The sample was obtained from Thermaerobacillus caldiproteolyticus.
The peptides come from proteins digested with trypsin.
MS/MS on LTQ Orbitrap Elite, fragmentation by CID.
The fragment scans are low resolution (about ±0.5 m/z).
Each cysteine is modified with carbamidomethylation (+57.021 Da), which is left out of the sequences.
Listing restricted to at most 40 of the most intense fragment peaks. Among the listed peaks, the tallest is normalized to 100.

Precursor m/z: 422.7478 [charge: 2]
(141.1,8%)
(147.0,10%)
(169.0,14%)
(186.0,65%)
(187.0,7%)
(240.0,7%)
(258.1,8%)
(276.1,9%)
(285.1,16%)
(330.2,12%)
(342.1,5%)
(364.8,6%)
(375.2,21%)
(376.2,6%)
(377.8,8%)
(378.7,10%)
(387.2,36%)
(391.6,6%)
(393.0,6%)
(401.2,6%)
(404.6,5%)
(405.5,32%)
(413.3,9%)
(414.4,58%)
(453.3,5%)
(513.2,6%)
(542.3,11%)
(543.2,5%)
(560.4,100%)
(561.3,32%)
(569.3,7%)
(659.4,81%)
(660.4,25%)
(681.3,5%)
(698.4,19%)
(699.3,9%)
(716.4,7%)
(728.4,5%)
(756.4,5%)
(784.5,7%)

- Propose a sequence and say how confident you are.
  ANVGKVEK - 99%

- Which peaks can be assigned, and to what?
  - y1, 147.0
- b2-NH3, 169.0
- b2, 186.0
- y2-H2O, 258.1
- y2, 276.1
- b3, 285.1
- y6++, 330.2
- b4, 342.1
- y3, 375.2
- y3 isotope, 376.2
- y7++, 387.2
- b5-NH3, 453.3
- y5-H2O, 542.3
- y5, 560.4
- y5 isotope, 561.3
- b6, 569.3
- y6, 659.4
- y6 isotope, 660.4
- b7-NH3, 681.3
- b7, 698.4
- b7 isotope, 699.3
- y7-NH3, 756.4

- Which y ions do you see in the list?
  y1, y2, y3, y5, y6 and y7.

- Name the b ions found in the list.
  b2, b3, b4, b6 and b7.

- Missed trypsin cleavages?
  After K5; 1 in total.